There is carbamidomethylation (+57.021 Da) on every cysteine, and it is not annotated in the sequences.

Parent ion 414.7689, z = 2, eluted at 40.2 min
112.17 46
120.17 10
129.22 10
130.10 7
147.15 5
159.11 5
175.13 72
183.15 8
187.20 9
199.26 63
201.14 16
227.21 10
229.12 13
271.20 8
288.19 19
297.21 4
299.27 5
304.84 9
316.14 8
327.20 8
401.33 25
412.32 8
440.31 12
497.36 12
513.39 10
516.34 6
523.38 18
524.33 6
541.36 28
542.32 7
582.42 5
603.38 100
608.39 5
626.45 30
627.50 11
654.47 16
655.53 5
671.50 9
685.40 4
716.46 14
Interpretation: VVQTLLR, probability 45% / [Formyl]-VAKLTIR, probability 20% / KGLLELR, probability 5%
The fragments do not clearly separate these candidates.
Neutral mass: 827.523 Da
Ion assignments (best match):
175.13  y1
288.19  y2
401.33  y3
199.26  b2
327.20  b3
541.36  b5
654.47  b6
271.20  y2-NH3
523.38  b5-H2O
299.27  a3
513.39  a5
626.45  a6
542.32  b5 isotope
655.53  b6 isotope

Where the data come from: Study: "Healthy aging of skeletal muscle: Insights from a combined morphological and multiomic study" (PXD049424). Organism: Homo sapiens. The sample: material: skeletal muscle biopsy; clinical group: healthy (no neuromuscular disorder); extract: whole tissue protein lysate, tryptic digest. Digestion protease: trypsin. Fragment spectra were generated by HCD and measured on Orbitrap Fusion Lumos. The fragment scans are low resolution (about ±0.5 m/z).